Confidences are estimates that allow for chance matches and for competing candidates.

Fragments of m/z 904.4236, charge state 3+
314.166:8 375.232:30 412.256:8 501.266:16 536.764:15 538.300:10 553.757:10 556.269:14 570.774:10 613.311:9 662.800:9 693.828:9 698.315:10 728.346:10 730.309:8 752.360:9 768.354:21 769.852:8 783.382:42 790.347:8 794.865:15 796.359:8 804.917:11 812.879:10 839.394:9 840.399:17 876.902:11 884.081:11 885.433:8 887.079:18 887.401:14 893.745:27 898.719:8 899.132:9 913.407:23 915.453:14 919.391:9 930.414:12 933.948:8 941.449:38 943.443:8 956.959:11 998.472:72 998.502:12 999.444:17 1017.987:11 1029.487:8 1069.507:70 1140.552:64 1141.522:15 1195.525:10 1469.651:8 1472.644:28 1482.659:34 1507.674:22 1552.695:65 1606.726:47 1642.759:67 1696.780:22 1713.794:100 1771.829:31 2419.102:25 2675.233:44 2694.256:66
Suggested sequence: VDVNQGTTDVDSPTAAAAGGTMNYVTR 0.90
Mods: none; Monoisotopic mass: 2710.2504 Da; Precursor error: -0.5 ppm; Share of listed intensity explained: 46%; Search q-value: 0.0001; Taxon: Caulobacter vibrioides; Precursor neutral mass: 2710.249 Da; Stretches of unproven order: V1-V3, N4-Q5, G6-D9, D11-A16, G20-T21, M22-N23, V25-R27
Fragment annotation:
314.166 8 b3
375.232 30 y3
412.256 8 none
501.266 16 none
536.764 15 none
538.300 10 y4
553.757 10 none
556.269 14 b5
570.774 10 y11^2
613.311 9 none
662.800 9 none
693.828 9 none
698.315 10 none
728.346 10 none
730.309 8 none
752.360 9 none
768.354 21 none
769.852 8 none
783.382 42 y6
790.347 8 none
794.865 15 none
796.359 8 none
804.917 11 none
812.879 10 none
839.394 9 none
840.399 17 none
876.902 11 none
884.081 11 none
885.433 8 none
887.079 18 none
887.401 14 none
893.745 27 none
898.719 8 none
899.132 9 none
913.407 23 b9-NH3
915.453 14 none
919.391 9 none
930.414 12 b9
933.948 8 none
941.449 38 y8
943.443 8 none
956.959 11 none
998.472 72 y9
998.502 12 none
999.444 17 none
1017.987 11 none
1029.487 8 b10
1069.507 70 y10
1140.552 64 y11
1141.522 15 none
1195.525 10 none
1469.651 8 none
1472.644 28 none
1482.659 34 b15-H2O
1507.674 22 none
1552.695 65 none
1606.726 47 none
1642.759 67 b17
1696.780 22 b18-NH3
1713.794 100 b18
1771.829 31 none
2419.102 25 b25-NH3
2675.233 44 none
2694.256 66 none

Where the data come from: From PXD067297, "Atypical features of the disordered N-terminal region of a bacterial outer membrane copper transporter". Sample: Caulobacter vibrioides NA1000. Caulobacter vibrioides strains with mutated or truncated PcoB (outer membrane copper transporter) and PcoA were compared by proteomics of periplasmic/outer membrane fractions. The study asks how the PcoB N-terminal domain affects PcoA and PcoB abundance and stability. Recorded for this sample: strain: NA1000; medium: PYE. Digestion was done with trypsin. Measured on timsTOF Pro.